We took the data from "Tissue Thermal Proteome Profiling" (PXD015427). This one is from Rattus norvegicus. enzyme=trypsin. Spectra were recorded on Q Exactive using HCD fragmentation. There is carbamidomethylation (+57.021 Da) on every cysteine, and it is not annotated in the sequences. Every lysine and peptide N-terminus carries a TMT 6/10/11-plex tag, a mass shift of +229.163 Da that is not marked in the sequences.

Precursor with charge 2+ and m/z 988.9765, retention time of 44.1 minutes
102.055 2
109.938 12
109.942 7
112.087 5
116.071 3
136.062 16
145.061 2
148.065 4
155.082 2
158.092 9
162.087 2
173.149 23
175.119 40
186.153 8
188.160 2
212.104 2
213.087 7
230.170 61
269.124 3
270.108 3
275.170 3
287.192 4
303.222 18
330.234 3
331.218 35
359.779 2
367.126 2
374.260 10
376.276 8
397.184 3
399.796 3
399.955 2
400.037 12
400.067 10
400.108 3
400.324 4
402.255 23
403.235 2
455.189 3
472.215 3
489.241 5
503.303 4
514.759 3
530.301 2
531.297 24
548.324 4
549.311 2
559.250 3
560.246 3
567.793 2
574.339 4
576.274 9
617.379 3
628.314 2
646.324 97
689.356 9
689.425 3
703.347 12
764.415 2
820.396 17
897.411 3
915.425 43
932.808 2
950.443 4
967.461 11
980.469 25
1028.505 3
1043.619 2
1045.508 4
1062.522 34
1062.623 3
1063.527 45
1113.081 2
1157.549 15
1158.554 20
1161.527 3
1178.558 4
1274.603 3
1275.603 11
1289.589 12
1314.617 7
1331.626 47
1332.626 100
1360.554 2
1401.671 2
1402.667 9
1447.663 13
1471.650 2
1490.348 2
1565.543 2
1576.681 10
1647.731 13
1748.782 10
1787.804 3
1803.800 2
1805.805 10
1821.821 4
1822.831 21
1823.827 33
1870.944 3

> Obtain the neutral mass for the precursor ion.
Result 1975.938 Da; calc: (m/z − 1.00728) × 2.

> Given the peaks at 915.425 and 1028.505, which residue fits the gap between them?
The step is 113.080; leucine or isoleucine (L/I) has residue mass 113.084 and matches it.

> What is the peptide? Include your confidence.
TAEDGPDLEMLSGQER
Probability correct: 0.99
Alternatives: n/a

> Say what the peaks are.
102.055 → imm(E)
112.087 → imm(R-NH3)
145.061 → int. SG
155.082 → int. GP
158.092 → y1-NH3
175.119 → y1
213.087 → int. PD
230.170 → tag ion
270.108 → int. DGP
303.222 → a1
331.218 → b1
374.260 → a2
402.255 → b2
472.215 → y4-NH3
489.241 → y4
503.303 → a3
531.297 → b3
559.250 → y5-NH3
576.274 → y5
628.314 → b4-H2O
646.324 → b4
689.356 → y6
703.347 → b5
820.396 → y7
897.411 → b7-H2O
915.425 → b7
980.469 → precursor-NH3++
1028.505 → b8
1062.522 → y9
1157.549 → b9
1158.554 → b9 isotope
1274.603 → y11
1331.626 → y12
1401.671 → b11

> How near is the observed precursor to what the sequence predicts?
Since the calculated m/z is 988.9753, the error works out to +1.2 ppm.

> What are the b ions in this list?
b1, b2, b3, b4, b5, b7, b8, b9 and b11.

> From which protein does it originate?
Peptidyl-prolyl cis-trans isomerase FKBP8 (Fkbp8, Q3B7U9), residues 193 to 208.

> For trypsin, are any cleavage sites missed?
None were missed.